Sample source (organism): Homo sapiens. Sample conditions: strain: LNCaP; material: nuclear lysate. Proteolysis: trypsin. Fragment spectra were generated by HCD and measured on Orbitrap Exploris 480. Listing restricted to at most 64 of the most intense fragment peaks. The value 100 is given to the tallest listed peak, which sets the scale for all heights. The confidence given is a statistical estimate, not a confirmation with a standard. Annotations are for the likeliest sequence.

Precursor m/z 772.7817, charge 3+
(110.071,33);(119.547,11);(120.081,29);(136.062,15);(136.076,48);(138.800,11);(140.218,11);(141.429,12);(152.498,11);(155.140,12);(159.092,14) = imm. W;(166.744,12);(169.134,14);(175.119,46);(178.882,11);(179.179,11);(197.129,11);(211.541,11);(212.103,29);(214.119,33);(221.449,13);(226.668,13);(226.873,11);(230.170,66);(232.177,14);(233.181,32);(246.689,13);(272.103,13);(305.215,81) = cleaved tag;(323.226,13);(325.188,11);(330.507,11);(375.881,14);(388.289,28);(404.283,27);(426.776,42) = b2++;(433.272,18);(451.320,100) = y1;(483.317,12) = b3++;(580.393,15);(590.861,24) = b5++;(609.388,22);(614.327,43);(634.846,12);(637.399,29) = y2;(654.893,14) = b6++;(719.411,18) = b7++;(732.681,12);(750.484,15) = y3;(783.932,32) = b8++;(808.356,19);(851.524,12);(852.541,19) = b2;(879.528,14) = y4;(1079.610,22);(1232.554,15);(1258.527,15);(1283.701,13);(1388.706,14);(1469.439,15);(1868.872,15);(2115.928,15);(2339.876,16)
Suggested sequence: [+304.2071]-K[+304.2071]DITNQEELWK[+304.2071]
Probability correct: 0.50
Other candidates: [+304.2071]-K[+304.2071]DITNQEEIWK[+304.2071] (prob. 0.50)
Mass alone cannot separate the I and L versions.
Precursor neutral mass: 2315.323 Da